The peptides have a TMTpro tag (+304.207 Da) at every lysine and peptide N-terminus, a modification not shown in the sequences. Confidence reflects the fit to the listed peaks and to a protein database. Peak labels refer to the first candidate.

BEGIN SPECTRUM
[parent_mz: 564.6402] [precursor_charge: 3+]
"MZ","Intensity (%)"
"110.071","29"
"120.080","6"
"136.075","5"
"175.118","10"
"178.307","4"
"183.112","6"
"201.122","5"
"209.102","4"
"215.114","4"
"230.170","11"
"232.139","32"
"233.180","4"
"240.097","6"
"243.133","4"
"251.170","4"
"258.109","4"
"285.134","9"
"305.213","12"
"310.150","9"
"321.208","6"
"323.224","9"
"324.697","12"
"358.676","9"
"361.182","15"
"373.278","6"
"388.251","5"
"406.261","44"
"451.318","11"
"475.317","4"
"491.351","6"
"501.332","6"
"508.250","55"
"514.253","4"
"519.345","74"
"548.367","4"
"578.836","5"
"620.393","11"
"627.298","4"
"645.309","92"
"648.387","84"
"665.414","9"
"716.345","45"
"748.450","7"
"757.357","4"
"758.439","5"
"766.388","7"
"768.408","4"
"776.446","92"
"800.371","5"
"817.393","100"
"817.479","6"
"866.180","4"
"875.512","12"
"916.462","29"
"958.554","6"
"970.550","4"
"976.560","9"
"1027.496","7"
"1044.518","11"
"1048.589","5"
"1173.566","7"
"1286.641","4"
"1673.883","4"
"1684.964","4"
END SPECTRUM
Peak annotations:
110.071	Imm-H
120.080	Imm-F
175.118	y1
183.112	internal VT-H2O
201.122	internal VT
209.102	internal AH
215.114	y2-NH3
232.139	y2
240.097	internal EQ-H2O
243.133	internal LE
258.109	internal EQ
285.134	internal HF
305.213	tag ion
310.150	internal TAH
358.676	y6++
361.182	y3
406.261	b1
491.351	a2
501.332	b2-H2O
508.250	y4
514.253	y9-NH3++
519.345	b2
620.393	a3
627.298	y5-H2O
645.309	y5
648.387	b3
716.345	y6
748.450	a4
758.439	b4-H2O
776.446	b4
800.371	y7-NH3
817.393	y7
875.512	b5
916.462	y8
958.554	b6-H2O
976.560	b6
1027.496	y9-NH3
1044.518	y9
1173.566	y10
1286.641	y11
First choice: TLEQVTAHFEGR
Probability: 0.99
Formula: C68[13C]7H119N19[15N]2O23
Monoisotopic mass: 1690.8963 Da
Error: +1.4 ppm
Intensity explained: 86%
Cleavages seen: 11 of 11
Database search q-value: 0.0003
Protein match: Solute carrier family 2, facilitated glucose transporter member 8 (Slc2a8, Q9JIF3)
Species: Mus musculus

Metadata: The specimen is from Mus musculus. The sample: strain: C57BL/6J; genotype: wild type; mixed in run: ages 6, 15, 24 and 30 months. The protein sample was treated with trypsin for digestion. The instrument used was Orbitrap Fusion Lumos.